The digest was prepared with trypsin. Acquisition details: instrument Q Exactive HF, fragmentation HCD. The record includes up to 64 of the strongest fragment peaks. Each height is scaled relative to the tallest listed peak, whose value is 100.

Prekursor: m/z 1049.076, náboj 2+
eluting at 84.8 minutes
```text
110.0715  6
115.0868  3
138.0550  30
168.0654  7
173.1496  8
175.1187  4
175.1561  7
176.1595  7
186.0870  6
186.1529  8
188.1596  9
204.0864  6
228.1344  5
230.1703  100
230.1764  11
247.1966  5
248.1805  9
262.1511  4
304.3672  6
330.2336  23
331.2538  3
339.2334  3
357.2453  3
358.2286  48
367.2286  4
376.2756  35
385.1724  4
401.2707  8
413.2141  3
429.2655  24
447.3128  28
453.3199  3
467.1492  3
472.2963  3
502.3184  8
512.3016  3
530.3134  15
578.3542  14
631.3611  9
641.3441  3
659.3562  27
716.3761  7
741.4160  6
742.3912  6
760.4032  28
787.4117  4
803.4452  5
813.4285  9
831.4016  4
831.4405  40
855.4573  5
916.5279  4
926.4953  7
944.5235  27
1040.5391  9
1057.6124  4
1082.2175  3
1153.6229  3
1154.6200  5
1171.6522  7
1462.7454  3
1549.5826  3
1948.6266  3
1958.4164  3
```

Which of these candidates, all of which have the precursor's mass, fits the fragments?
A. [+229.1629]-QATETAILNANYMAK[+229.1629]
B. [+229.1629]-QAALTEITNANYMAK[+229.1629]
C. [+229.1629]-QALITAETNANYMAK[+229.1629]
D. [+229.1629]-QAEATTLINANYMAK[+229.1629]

A, namely [+229.1629]-QATETAILNANYMAK[+229.1629]. How many b and y ions match? 17 for A, 11 for B, 11 for C and 14 for D.

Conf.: 99%
Assigned peaks: tag ion at 230.1703, b1 at 358.2286, b6 at 831.4405, y1 at 376.2756, y2 at 447.3128, b5 at 760.4032, b4 at 659.3562, b7 at 944.5235, b2 at 429.2655, a1 at 330.2336, b3 at 530.3134, y3 at 578.3542, a4 at 631.3611, b6-18 at 813.4285, y7 at 1040.5391, a3 at 502.3184, a2 at 401.2707, y6 at 926.4953, b9 at 1171.6522, y4 at 741.4160, internal-NA at 186.0870, b5-18 at 742.3912, y5 at 855.4573, internal-LN at 228.1344, b9-17 at 1154.6200, a6 at 803.4452, b8 at 1057.6124, a7 at 916.5279, b3-18 at 512.3016, y8 at 1153.6229, internal-LNAN at 413.2141, b4-18 at 641.3441